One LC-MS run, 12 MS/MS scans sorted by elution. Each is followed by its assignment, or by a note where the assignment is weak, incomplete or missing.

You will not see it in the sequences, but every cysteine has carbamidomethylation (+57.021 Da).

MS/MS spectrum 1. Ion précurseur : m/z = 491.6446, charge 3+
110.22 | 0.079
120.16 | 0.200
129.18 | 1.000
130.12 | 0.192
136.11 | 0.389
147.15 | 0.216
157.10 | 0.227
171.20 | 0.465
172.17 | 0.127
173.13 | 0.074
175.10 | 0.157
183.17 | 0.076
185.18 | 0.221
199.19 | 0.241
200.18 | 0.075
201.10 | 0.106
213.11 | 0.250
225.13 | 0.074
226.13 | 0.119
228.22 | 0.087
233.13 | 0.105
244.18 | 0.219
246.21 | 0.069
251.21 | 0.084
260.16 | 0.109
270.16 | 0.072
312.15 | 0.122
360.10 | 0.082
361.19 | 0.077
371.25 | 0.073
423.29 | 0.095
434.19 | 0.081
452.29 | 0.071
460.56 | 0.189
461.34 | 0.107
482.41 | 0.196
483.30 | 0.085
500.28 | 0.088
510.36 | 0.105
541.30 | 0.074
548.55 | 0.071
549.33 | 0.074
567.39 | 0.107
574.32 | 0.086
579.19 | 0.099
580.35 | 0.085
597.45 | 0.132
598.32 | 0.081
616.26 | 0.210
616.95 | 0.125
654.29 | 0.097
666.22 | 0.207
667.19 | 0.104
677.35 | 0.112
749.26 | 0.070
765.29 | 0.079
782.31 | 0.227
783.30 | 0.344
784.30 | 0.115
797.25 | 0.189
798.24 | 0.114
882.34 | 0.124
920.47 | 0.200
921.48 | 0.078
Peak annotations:
129.18 y1-H2O
244.18 y2
147.15 y1
616.26 y11 2+
920.47 y8
226.13 y2-H2O
567.39 y5
510.36 y9 2+
921.48 y8 isotope
225.13 b2-NH3
549.33 y5-H2O
Candidate: LKPDVPQKPLLPK
Estimated confidence: fairly high
Share of listed intensity explained: 25%

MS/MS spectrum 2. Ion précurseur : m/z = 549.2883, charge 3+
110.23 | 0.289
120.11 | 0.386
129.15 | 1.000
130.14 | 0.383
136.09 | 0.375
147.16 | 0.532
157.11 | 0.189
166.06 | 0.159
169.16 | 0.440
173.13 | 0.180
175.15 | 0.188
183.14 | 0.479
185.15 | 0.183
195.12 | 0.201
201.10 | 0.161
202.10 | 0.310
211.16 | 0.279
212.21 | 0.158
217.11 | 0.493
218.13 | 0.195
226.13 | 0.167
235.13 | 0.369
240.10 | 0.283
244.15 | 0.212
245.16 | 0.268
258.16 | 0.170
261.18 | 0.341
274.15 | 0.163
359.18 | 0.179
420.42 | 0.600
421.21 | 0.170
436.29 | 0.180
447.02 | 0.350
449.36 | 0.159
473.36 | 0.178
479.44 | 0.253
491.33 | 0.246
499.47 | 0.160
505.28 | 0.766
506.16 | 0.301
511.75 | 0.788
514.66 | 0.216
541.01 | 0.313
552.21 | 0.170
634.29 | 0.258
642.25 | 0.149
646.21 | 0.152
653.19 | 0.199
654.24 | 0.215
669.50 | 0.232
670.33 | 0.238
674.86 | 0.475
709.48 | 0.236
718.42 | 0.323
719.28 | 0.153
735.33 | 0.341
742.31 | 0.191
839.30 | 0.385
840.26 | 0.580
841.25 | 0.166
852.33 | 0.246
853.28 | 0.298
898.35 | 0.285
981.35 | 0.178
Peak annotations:
129.15 y1-H2O
511.75 y13 3+
505.28 y4
147.16 y1
183.14 a2
120.11 immonium F
136.09 immonium Y
447.02 y11 3+
261.18 y2
718.42 y12 2+
506.16 y4 isotope
110.23 immonium H
211.16 b2
479.44 y12 3+
491.33 y8 2+
670.33 y11 2+
244.15 y2-NH3
981.35 y8
642.25 y5
Candidate: LPPHGYPLEHPFNK
Estimated confidence: fairly high
Share of listed intensity explained: 40%

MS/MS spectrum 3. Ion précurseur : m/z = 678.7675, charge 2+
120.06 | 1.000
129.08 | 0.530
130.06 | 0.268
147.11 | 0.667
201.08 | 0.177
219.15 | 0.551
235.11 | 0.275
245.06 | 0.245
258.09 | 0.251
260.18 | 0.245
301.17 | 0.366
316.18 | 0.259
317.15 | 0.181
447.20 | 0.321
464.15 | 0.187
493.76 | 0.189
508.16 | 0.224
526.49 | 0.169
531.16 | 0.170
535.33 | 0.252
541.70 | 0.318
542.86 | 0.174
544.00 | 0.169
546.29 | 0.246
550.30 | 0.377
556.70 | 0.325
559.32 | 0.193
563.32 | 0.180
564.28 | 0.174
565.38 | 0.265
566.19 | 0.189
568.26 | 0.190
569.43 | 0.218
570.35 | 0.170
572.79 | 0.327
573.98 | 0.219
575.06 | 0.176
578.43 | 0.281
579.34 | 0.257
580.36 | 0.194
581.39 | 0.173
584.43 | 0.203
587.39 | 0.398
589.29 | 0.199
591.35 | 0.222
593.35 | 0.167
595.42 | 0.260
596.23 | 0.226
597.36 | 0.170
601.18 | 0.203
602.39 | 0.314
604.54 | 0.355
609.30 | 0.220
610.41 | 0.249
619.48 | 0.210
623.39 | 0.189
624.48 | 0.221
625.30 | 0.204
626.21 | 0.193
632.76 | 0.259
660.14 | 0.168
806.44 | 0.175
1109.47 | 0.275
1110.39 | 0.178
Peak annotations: no ion series assigned
Candidate: none found

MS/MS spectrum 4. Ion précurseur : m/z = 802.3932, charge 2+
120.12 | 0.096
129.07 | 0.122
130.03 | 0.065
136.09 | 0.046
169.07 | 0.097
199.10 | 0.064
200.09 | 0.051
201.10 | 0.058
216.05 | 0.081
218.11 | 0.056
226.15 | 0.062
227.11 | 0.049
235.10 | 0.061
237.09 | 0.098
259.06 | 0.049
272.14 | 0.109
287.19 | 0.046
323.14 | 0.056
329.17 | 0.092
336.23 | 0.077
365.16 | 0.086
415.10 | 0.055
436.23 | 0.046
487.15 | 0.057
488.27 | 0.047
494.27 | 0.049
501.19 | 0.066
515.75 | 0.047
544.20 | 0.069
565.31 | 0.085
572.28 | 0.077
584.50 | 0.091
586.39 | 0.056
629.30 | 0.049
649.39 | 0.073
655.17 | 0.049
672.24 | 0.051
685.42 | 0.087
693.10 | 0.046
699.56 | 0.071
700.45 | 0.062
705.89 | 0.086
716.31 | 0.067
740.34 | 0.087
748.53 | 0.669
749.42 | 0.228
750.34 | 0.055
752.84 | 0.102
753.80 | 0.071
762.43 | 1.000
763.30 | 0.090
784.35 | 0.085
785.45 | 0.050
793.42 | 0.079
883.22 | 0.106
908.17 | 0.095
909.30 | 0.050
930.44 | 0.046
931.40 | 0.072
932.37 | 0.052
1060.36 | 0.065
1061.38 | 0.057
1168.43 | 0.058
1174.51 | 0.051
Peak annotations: no ion series assigned
Candidate: unknown

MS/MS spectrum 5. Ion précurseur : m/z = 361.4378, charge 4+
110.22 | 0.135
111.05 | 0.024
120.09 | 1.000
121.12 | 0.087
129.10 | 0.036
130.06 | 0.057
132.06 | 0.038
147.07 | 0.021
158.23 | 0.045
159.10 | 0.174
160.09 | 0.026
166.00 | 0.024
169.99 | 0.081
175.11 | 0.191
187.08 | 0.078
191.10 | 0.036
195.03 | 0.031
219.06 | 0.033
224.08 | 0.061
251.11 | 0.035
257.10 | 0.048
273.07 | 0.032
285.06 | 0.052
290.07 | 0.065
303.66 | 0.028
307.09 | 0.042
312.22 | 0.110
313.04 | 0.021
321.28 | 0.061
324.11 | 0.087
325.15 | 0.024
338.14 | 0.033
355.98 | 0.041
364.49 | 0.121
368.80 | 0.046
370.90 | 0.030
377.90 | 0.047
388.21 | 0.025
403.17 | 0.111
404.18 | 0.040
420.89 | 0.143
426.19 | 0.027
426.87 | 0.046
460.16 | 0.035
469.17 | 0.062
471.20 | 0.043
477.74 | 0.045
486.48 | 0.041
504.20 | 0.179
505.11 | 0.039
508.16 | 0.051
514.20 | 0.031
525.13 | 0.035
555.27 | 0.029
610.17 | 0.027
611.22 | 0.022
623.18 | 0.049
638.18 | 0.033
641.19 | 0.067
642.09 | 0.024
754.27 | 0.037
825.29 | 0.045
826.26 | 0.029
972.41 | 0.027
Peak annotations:
120.09 immonium F
175.11 y1
504.20 y4
159.10 immonium W
364.49 y9-H2O 3+
403.17 y3
312.22 y5-H2O 2+
641.19 y5
290.07 y2
321.28 y5 2+
471.20 b3
505.11 y4 isotope
754.27 y6
273.07 y2-NH3
555.27 y9 2+
972.41 y8
642.09 y5 isotope
Candidate: FWHFALHTLDR
Estimated confidence: high
Share of listed intensity explained: 52%

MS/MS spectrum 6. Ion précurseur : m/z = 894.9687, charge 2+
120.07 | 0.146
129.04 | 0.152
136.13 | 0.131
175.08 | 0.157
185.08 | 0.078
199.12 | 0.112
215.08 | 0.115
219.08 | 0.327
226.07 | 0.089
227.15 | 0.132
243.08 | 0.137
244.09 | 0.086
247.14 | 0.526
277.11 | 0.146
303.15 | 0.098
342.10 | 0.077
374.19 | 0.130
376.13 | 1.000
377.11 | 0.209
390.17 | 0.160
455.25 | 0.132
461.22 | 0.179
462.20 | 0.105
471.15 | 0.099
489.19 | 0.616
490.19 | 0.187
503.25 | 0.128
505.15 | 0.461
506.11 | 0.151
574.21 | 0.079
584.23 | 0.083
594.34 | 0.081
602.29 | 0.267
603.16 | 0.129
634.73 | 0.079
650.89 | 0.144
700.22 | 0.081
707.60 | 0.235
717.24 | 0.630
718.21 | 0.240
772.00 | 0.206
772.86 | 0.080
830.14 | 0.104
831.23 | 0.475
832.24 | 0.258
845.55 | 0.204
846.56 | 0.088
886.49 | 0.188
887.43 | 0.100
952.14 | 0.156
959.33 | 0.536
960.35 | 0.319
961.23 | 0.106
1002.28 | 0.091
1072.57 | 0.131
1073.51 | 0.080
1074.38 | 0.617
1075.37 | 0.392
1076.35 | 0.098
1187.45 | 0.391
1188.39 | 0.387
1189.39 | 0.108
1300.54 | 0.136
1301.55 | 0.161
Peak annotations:
376.13 b3
717.24 y7
1074.38 y10
489.19 b4
959.33 y9
247.14 b2
831.23 y8
505.15 y5
1075.37 y10 isotope
1187.45 y11
219.08 a2
960.35 y9 isotope
602.29 b5
832.24 y8 isotope
718.21 y7 isotope
377.11 b3 isotope
772.00 y14 2+
845.55 y15 2+
490.19 b4 isotope
461.22 a4
175.08 y1
506.11 y5 isotope
120.07 immonium F
650.89 y12 2+
1300.54 y12
1072.57 b9
374.19 y4
215.08 y2-NH3
471.15 b4-H2O
303.15 y3
584.23 b5-H2O
700.22 y7-NH3
594.34 y11 2+
1073.51 b9 isotope
574.21 a5
Candidate: VFEIILDKNPDMAAGR
Estimated confidence: high
Share of listed intensity explained: 72%

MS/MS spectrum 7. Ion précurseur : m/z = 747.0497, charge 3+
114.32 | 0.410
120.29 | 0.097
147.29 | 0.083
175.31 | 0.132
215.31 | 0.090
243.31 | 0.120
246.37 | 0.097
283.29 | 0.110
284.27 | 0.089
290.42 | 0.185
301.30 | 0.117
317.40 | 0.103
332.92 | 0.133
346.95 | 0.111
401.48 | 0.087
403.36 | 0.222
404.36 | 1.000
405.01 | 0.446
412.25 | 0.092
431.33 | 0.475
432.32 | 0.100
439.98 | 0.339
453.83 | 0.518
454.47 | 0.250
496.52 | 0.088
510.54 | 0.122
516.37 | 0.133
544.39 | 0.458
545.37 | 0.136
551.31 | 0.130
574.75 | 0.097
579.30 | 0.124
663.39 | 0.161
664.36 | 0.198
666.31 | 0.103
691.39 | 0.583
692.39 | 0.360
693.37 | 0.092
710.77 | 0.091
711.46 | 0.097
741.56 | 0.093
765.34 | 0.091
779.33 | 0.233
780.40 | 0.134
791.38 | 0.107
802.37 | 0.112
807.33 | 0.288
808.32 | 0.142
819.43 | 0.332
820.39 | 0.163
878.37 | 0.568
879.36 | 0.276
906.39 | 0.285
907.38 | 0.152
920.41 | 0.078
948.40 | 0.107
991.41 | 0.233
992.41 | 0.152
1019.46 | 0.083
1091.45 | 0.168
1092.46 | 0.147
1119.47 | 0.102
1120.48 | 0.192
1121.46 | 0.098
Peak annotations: no ion series assigned
Candidate: none found

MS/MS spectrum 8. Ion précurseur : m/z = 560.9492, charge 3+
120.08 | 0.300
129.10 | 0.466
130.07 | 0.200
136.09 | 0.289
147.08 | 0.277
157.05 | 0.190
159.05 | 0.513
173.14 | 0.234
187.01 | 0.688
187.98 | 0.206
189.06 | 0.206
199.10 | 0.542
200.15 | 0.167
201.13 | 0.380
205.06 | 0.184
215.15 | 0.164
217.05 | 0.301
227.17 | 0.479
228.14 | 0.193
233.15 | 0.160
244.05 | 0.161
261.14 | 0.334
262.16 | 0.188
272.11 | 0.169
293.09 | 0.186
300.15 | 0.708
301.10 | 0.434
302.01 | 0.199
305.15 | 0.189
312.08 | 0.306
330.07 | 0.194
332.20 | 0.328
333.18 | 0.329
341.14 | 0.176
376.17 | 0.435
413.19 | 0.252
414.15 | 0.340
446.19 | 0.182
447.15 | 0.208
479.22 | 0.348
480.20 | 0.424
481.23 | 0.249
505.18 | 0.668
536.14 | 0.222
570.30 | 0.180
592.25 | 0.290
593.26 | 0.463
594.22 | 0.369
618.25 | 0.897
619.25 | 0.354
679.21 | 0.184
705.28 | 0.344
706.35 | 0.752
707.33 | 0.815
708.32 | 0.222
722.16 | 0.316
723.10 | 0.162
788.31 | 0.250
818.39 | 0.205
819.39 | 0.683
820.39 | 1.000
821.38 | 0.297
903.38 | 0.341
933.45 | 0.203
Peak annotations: no ion series assigned
Candidate: no reliable match

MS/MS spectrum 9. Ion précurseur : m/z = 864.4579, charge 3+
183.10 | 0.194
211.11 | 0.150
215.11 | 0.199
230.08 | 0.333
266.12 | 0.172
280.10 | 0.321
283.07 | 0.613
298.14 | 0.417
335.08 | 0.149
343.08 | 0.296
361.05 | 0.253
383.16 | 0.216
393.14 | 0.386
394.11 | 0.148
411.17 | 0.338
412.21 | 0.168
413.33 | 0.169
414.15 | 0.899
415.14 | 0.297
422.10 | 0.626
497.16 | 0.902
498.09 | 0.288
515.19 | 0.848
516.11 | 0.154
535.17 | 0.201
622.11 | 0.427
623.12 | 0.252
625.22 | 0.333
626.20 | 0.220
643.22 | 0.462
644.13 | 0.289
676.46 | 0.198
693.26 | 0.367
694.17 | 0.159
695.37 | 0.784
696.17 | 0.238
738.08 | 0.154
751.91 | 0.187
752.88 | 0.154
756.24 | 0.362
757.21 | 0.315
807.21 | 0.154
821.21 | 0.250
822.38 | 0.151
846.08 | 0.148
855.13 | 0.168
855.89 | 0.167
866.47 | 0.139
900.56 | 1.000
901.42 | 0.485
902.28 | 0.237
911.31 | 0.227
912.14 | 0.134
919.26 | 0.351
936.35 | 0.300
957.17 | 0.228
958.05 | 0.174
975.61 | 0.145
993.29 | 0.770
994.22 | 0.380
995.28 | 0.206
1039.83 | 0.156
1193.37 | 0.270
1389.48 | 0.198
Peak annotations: no ion series assigned
Candidate: no reliable match

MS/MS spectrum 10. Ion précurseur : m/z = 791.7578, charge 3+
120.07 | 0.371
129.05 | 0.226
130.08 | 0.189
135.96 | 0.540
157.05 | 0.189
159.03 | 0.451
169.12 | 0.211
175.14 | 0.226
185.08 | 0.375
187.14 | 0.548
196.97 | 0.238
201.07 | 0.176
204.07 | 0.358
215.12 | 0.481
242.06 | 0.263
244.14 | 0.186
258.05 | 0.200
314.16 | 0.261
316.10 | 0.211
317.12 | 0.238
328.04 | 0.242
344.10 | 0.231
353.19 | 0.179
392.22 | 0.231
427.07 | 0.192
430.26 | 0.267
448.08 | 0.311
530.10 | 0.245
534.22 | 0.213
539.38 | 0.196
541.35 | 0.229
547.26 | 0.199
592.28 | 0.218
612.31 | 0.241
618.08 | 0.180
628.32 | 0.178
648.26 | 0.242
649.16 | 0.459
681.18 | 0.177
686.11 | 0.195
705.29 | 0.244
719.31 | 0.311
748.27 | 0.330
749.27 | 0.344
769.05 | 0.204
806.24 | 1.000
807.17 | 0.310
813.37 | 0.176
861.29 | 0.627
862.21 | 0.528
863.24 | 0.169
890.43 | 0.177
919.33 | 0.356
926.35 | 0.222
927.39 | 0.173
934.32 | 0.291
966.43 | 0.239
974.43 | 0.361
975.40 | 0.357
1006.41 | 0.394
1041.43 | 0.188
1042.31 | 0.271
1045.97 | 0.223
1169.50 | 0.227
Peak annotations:
187.14 a2
135.96 immonium Y
215.12 b2
159.03 y3 2+
120.07 immonium F
204.07 y2
430.26 y4
530.10 b5
328.04 b3
317.12 y3
1169.50 y10
129.05 y1-H2O
926.35 y8 or b9-H2O
1041.43 y9
Candidate: TLIMAMPVSFLQDFSYVLLGK
Estimated confidence: fairly high
Share of listed intensity explained: 25%

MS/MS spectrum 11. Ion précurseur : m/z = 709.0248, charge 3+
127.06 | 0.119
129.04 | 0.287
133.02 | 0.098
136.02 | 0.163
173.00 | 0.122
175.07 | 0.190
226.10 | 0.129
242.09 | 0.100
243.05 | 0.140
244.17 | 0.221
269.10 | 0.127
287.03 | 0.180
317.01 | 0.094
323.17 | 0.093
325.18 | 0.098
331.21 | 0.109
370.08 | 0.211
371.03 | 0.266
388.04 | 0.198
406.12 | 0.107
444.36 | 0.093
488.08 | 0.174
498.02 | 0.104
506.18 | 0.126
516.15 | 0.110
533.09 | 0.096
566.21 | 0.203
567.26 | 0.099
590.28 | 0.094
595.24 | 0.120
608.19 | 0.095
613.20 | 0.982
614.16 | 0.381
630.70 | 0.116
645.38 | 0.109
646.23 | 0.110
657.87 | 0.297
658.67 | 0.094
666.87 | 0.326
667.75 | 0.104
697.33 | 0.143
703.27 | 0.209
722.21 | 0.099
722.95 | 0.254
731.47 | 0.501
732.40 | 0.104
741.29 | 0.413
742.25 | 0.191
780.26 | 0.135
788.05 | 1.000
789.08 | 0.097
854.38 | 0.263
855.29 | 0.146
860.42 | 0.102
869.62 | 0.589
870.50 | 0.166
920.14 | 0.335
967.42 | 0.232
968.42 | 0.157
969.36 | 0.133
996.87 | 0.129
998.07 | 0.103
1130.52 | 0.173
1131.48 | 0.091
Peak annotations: no ion series assigned
Candidate: not identified

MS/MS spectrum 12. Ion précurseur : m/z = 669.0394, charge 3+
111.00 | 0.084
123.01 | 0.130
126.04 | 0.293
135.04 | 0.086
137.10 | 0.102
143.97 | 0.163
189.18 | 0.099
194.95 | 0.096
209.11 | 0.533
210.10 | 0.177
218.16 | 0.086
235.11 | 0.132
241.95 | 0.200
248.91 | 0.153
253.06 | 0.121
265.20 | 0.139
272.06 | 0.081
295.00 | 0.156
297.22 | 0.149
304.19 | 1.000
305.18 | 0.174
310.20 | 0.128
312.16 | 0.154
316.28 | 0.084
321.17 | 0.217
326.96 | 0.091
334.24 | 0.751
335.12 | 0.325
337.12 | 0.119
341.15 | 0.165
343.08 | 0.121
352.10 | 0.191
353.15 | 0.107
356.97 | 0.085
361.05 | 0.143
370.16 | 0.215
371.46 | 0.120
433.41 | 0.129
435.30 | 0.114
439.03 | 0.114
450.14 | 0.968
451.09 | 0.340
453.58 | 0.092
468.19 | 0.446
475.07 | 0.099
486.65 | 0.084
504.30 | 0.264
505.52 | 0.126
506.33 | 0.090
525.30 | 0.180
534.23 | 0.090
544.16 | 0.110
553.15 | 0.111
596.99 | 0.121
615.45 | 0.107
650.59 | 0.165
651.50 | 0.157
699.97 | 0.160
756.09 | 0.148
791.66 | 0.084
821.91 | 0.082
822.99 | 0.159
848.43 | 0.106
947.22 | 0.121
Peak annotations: no ion series assigned
Candidate: unidentified

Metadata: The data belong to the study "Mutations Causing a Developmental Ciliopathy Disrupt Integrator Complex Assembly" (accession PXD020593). The study's record names Drosophila melanogaster and Homo sapiens. Sample conditions: strain: S2. Protease used: trypsin. These spectra were measured on Orbitrap Fusion. Fragment masses are of low resolution, good to about 0.5 m/z.